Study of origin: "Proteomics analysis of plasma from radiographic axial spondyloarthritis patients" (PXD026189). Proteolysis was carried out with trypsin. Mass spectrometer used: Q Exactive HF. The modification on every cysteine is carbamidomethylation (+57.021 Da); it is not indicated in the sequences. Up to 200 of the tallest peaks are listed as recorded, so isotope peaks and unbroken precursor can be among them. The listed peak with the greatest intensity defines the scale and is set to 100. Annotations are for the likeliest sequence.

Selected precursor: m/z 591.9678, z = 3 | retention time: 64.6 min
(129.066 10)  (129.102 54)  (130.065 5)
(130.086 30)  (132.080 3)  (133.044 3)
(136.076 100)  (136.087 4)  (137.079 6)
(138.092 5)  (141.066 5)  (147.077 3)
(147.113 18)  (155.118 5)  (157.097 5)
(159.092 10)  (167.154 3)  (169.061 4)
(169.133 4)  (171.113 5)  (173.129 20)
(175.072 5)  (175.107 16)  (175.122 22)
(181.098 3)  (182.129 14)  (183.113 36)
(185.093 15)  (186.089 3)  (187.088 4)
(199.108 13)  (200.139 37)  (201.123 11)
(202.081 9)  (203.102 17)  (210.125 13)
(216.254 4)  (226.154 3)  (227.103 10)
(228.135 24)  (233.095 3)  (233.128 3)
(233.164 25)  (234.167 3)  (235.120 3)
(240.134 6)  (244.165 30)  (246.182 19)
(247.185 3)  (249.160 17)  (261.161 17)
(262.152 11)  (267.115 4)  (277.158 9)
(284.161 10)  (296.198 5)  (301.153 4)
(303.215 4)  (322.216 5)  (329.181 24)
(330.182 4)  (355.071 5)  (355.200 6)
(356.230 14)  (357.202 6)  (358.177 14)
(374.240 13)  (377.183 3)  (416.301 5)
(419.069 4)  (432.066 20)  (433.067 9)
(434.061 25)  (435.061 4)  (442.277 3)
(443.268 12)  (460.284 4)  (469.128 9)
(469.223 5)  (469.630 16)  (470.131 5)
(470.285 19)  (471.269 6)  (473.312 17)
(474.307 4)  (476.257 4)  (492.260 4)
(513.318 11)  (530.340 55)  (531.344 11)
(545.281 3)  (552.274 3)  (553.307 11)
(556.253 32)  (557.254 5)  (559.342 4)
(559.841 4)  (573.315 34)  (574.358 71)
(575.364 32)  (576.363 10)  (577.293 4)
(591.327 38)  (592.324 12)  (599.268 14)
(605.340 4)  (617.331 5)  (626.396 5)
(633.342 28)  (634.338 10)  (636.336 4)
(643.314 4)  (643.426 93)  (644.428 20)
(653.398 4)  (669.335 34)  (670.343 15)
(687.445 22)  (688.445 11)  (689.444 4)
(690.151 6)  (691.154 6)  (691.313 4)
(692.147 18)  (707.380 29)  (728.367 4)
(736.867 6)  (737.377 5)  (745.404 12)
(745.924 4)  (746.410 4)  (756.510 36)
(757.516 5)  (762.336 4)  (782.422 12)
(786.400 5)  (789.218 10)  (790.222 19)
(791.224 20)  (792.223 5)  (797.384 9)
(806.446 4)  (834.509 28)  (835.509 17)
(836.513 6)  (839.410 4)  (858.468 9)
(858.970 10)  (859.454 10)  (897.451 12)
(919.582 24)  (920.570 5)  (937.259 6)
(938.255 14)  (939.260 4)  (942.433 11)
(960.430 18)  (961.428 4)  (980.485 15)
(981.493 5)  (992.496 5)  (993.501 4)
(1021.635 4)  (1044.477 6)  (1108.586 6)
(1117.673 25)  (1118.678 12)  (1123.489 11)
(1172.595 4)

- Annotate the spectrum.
  y1 (175.12), y3 (469.22), y4 (556.25), y5 (669.34), y6 (782.42), y7 (897.45), y8 (1044.48), y9 (1172.60), y10(2+) (636.34), y12(2+) (736.87), y13(2+) (786.40), b2 (203.10), y8-CH4SO (980.49), y9-CH4SO (1108.59), b2-H2O (185.09), b3-H2O (284.16), a2 (175.11), imm. Y (136.08), imm. Y iso1 (137.08), y4 iso1 (557.25), y5 iso1 (670.34), y8-CH4SO iso1 (981.49)

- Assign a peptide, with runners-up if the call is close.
  TTVSNVKM[+15.9949]DILSYMR [99%]